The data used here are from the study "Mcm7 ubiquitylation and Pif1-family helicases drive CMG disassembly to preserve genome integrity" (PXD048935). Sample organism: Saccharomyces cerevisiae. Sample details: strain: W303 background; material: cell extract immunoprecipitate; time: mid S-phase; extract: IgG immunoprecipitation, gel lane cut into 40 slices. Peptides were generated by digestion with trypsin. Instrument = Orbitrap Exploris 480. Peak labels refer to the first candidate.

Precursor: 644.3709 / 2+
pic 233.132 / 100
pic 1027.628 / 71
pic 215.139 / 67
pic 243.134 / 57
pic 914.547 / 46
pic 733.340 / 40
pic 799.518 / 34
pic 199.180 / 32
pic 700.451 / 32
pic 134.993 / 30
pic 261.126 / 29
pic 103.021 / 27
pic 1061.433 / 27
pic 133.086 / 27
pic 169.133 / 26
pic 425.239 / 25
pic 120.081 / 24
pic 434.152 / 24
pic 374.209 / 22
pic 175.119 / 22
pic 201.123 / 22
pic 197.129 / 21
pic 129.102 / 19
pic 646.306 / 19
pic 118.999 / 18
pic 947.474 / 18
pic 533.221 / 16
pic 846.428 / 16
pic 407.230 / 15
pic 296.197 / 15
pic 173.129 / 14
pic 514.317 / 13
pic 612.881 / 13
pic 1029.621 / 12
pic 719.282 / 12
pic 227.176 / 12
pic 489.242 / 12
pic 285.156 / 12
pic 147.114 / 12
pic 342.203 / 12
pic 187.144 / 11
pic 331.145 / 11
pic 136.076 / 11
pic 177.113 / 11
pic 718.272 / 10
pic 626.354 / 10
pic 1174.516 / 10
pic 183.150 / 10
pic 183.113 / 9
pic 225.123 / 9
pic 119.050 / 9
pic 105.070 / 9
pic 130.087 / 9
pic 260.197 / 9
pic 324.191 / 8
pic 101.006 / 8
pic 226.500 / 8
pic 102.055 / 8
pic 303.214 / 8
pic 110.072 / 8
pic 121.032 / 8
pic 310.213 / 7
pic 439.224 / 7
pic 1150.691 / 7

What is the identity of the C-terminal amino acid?
Arginine, symbol R.

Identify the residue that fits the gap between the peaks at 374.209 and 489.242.
The spacing comes out at 115.033. That corresponds to aspartate (D), residue mass 115.027.

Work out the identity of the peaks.
  175.119 y1+ +R
  303.214 y2+ +K
  700.451 y6+
  799.518 y7+ +V
  914.547 y8+ +D
  1027.628 y9+ +L
  514.317 y9++
  261.126 b2+ +M[Oxidation]I
  374.209 b3+ +L
  489.242 b4+ +D
  197.129 b2-CH4SO+
  310.213 b3-CH4SO+
  425.239 b4-CH4SO+
  233.132 a2+
  285.156 internal VNA
  342.203 internal ILD

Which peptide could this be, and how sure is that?
M[Oxidation]ILDVNAVLKR 90%

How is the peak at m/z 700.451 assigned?
m/z 700.451 = y6+; the last 6 residues (NAVLKR), charge 1+.

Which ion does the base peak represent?
The peak at m/z 233.132 comes from a2+, that is, the first 2 residues (MI), charge 1+, minus CO.